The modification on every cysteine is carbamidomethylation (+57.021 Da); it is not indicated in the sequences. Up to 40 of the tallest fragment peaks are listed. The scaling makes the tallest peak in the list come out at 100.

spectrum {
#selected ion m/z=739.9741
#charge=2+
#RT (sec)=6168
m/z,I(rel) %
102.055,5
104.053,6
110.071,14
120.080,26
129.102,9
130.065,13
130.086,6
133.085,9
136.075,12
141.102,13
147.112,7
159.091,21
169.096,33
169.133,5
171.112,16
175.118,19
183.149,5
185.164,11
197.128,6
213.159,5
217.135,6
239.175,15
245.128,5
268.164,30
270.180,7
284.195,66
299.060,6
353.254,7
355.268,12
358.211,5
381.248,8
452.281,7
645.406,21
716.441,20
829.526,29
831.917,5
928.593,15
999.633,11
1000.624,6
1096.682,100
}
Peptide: LGLVPAVIAPFILR (99%)
PTMs: none; Calculated monoisotopic mass: 1477.9385 Da; Share of listed intensity explained: 75%; Backbone bonds with an ion: 9 of 13; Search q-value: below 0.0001; Taxon: Nitrospira moscoviensis; Observed mass: 1477.934 Da; Order not shown by the fragments: L1-G2, P10-L13
Peak identities: 175.118 y1; 645.406 y5; 716.441 y6; 829.526 y7; 928.593 y8; 999.633 y9; 1096.682 y10; 171.112 b2; 284.195 b3; 141.102 internal PA-CO; 169.096 internal PA; 169.133 internal VP-CO; 185.164 internal LV-CO; 197.128 internal VP; 213.159 internal LV; 217.135 internal PF-CO; 245.128 internal PF; 268.164 internal VPA; 270.180 internal GLV; 358.211 internal PFI; 381.248 internal LVPA; 452.281 internal PAVIA; 120.080 imm. F

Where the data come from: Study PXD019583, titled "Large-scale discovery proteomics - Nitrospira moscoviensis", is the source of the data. The sample material stems from Nitrospira moscoviensis. Sample conditions: run type: fraction series; strain: M-1; genome: NZ_CP011801.1; material: cells; medium: NOB mineral salts medium with nitrite; setting: membrane bioreactor, steady state; extract: soluble protein fraction, high pH reversed-phase fractionated; fraction: high pH fraction 8. Protein digestion was performed with trypsin. Instrument = Q Exactive.